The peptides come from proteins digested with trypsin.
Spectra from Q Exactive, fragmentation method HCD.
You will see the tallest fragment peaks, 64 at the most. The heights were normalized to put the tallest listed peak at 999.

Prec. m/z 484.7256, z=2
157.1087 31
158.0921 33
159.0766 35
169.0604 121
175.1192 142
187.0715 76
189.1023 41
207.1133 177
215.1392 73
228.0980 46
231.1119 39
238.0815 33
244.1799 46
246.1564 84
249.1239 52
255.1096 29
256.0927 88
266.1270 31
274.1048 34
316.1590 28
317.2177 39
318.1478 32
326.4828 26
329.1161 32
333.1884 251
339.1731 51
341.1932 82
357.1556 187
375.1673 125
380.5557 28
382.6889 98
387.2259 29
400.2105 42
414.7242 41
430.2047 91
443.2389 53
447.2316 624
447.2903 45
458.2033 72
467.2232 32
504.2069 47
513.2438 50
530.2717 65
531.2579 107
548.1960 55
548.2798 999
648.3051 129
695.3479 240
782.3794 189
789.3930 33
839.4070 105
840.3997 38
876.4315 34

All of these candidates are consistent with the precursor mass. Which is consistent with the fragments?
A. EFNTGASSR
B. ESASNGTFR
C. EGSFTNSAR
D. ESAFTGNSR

Best fit: C
The counts of b and y ions that match are 2 for A, 2 for B, 10 for C and 2 for D.

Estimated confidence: 0.99
Peaks accounted for: y1 at 175.1192, y2 at 246.1564, y3 at 333.1884, y4 at 447.2316, y5 at 548.2798, y6 at 695.3479, y7 at 782.3794, y8 at 839.4070, b2 at 187.0715, b3 at 274.1048, y1-H2O at 157.1087, y1-NH3 at 158.0921, y3-NH3 at 316.1590, y4-NH3 at 430.2047, y5-H2O at 530.2717, y5-NH3 at 531.2579, y5-NH3++ at 266.1270, y6-H2O++ at 339.1731, y7-H2O++ at 382.6889, b2-H2O at 169.0604, b3-H2O at 256.0927, b5-H2O at 504.2069, a2 at 159.0766, internal-FT-H2O at 231.1119, internal-FT at 249.1239